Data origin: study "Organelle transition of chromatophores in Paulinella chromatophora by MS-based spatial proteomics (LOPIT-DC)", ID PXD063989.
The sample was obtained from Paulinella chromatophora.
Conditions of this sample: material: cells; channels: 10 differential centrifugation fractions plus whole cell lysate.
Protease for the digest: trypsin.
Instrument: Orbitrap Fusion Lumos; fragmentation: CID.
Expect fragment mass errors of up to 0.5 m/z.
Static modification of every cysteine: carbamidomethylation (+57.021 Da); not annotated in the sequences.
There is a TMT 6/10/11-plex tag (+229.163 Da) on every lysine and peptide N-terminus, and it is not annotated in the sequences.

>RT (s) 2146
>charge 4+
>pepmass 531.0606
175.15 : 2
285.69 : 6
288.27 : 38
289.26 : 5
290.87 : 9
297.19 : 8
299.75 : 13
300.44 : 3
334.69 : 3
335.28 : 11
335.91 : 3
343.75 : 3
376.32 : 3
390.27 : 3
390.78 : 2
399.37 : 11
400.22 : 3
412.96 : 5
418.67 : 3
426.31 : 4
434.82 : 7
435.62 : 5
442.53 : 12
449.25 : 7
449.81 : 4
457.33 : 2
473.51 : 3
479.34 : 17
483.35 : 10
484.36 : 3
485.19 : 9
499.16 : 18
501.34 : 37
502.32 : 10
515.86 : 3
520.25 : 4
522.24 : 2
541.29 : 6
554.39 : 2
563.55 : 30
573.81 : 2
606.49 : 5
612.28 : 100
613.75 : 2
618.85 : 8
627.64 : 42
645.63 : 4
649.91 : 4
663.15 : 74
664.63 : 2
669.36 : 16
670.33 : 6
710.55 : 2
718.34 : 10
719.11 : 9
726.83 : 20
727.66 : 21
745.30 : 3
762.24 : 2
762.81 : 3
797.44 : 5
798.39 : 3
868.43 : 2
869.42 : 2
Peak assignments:
175.15,y1 +R
288.27,y2 +L
627.64,y8^2
663.15,y9^2 +A
442.53,y9^3
726.83,y10^2 +Q
485.19,y10^3
501.34,b3 +VAT
299.75,b4^2 +P
669.36,b5 +A
335.28,b5^2
797.44,b6 +Q
399.37,b6^2
868.43,b7 +A
434.82,b7^2
612.28,b13^3
483.35,b3-18
499.16,b8^2 or y6^2
563.55,y7^2 or b9^2
484.36,b3-18 M+1
502.32,b3 M+1
670.33,b5 M+1
Putative peptide: VATPAQAQEVHKDLR (confident, 99%)
Mods: only the fixed ones; Bonds covered: 7 of 14; Protein: Triosephosphate isomerase (L7QHE0)